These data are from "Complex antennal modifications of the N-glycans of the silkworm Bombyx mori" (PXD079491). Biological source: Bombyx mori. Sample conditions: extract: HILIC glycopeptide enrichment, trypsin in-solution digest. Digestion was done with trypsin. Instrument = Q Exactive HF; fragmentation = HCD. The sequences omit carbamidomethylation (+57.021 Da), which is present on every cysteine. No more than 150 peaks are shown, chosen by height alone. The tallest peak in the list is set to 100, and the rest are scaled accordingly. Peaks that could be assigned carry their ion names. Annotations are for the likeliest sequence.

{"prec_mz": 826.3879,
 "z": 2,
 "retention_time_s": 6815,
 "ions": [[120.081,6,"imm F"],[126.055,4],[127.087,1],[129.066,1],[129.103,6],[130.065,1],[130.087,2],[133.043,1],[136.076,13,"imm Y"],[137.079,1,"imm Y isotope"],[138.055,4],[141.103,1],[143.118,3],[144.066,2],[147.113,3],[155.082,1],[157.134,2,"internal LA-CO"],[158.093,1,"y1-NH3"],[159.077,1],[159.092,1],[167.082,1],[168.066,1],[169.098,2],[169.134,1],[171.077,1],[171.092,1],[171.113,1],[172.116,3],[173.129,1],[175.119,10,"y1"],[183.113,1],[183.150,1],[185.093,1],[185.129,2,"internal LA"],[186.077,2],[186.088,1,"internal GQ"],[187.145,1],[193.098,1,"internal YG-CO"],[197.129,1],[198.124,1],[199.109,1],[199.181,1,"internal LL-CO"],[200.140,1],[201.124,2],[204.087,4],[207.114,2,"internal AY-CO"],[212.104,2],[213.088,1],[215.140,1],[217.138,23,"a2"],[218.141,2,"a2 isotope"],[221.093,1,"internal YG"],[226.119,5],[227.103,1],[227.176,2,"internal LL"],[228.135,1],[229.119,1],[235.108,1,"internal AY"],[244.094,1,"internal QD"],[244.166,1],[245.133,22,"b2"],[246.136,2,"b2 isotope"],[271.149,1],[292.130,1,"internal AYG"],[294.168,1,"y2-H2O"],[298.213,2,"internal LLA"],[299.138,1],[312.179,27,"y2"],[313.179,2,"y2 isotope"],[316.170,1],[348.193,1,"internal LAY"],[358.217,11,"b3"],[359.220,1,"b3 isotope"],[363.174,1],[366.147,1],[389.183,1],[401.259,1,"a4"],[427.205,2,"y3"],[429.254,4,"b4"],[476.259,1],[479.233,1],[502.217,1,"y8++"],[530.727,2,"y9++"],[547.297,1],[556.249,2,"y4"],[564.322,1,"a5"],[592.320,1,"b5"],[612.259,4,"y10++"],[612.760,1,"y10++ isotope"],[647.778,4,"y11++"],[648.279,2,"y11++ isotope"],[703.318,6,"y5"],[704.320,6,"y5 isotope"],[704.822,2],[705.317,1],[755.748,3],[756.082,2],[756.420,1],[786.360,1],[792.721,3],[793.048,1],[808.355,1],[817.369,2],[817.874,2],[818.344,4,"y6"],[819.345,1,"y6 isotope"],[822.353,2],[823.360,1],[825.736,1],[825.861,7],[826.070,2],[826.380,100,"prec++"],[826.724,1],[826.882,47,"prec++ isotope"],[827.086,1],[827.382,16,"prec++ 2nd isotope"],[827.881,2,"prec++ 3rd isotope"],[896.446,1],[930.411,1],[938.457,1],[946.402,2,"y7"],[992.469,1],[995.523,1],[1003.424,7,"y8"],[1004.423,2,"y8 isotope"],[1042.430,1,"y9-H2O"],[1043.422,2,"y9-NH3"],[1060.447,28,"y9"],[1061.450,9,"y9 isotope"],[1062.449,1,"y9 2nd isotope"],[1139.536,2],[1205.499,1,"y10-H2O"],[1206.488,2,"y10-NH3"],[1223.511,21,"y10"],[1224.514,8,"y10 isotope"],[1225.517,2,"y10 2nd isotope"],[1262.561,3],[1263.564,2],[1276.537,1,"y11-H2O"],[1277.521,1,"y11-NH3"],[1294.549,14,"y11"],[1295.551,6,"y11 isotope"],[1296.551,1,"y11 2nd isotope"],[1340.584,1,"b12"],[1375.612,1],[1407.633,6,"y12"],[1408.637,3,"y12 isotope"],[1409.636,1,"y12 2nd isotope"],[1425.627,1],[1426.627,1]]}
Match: MLLAYGGQDFEDHR
Confidence in the match: firm
Explained intensity: 78%
Bonds covered: 12 of 13
Neutral mass: 1650.761 Da